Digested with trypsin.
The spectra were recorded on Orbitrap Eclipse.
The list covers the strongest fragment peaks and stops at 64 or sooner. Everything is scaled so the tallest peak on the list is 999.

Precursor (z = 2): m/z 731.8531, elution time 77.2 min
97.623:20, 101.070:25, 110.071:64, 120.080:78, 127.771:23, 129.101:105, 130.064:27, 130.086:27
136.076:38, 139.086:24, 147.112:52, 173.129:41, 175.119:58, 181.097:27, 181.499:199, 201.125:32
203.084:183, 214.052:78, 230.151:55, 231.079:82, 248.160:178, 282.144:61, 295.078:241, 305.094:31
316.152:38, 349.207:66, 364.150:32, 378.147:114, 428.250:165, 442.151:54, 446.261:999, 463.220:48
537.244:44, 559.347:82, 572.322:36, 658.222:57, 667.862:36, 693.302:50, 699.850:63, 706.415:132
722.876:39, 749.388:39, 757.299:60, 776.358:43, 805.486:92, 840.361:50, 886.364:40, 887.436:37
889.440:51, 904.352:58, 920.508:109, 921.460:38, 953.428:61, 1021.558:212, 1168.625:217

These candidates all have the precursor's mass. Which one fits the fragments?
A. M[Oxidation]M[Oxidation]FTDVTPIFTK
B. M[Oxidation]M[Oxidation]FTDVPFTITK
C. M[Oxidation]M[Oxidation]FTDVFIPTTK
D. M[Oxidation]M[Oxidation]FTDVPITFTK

C (M[Oxidation]M[Oxidation]FTDVFIPTTK). b and y ions matched: 11 for A, 11 for B, 15 for C and 11 for D.

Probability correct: 99%
Matched peaks: 147.112 y1; 248.160 y2; 349.207 y3; 446.261 y4; 559.347 y5; 706.415 y6; 805.486 y7; 920.508 y8; 1021.558 y9; 1168.625 y10; 295.078 b2; 442.151 b3; 658.222 b5; 757.299 b6; 904.352 b7; 129.101 y1-H2O; 130.086 y1-NH3; 230.151 y2-H2O; 428.250 y4-H2O; 231.079 b2-CH4SO; 378.147 b3-CH4SO; 840.361 b7-CH4SO; 699.850 parent-CH4SO++; 316.152 internal TDV; 364.150 internal FTD; 463.220 internal FTDV; 120.080 immonium F